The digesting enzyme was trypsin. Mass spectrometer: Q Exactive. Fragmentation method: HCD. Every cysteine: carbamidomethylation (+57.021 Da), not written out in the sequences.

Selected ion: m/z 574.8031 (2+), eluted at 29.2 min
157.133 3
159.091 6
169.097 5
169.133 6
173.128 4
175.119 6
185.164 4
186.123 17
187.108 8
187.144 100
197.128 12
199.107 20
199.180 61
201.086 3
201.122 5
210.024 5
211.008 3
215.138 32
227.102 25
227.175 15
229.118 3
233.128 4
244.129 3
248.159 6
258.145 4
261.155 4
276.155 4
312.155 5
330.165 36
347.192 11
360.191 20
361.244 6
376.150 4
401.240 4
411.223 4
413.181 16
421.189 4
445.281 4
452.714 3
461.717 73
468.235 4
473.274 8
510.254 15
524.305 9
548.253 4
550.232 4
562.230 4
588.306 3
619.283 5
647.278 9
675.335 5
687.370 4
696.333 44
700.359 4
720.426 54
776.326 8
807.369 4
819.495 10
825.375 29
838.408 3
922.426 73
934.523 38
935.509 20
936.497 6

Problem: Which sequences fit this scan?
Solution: LLPEWYAEK
ID confidence: 99%
Could also be: none found

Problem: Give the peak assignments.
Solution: imm W = 159.091 | int. PE-CO = 199.107 | a2 = 199.180 | int. AE = 201.086 | int. PE = 227.102 | b2 = 227.175 | y2-H2O = 258.145 | y2 = 276.155 | y3-NH3 = 330.165 | y3 = 347.192 | int. PEW = 413.181 | int. WYA = 421.189 | y7-H2O 2+ = 452.714 | y7 2+ = 461.717 | y4 = 510.254 | int. PEWYA = 647.278 | y5 = 696.333 | int. PEWYAE = 776.326 | y6-H2O = 807.369 | y6 = 825.375 | y7 = 922.426
Further peaks fit a co-eluting peptide: TLDVPVYITK/2 at m/z 574.83, with b2 = 215.138 | y2 = 248.159 | y3 = 361.244 | y4 = 524.305 | y6 = 720.426 | y7 = 819.495 | y8 = 934.523